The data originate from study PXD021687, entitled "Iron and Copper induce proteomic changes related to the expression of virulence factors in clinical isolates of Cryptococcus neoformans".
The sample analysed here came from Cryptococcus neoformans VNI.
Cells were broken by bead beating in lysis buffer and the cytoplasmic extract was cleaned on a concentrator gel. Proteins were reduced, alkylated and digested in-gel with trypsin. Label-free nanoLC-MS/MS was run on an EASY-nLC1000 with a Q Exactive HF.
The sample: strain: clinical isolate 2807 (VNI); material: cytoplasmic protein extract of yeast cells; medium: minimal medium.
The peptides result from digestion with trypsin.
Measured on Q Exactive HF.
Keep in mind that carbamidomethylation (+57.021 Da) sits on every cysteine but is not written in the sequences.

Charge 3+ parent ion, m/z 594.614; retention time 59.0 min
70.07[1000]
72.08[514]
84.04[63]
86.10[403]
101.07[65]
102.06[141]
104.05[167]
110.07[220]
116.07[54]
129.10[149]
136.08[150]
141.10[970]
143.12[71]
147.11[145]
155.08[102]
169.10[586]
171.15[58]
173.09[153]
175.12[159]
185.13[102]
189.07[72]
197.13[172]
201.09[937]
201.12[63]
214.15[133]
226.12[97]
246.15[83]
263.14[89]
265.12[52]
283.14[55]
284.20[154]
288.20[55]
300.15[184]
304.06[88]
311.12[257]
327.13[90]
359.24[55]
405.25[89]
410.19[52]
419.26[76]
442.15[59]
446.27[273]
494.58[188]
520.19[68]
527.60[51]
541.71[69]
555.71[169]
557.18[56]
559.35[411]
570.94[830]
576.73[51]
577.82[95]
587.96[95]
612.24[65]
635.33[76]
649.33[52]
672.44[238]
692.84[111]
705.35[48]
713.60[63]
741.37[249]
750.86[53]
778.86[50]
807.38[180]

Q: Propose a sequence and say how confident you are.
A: APGGDDDGSGSGHLLSLAR 90%

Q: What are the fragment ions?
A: {"70.07": "P immonium", "86.10": "L/I immonium", "110.07": "H immonium", "141.10": "a2", "155.08": "internal-PG", "169.10": "b2", "175.12": "y1", "185.13": "internal-LA", "201.12": "internal-LS", "226.12": "b3", "246.15": "y2", "283.14": "b4", "327.13": "internal-PGGD", "359.24": "y3", "405.25": "y7^2", "442.15": "internal-PGGDD", "446.27": "y4", "555.71": "b13^2", "557.18": "internal-PGGDDD", "559.35": "y5", "570.94": "y18^3", "577.82": "y12^2", "612.24": "b14^2", "635.33": "y13^2", "672.44": "y6", "692.84": "y14^2", "778.86": "y16^2", "807.38": "y17^2"}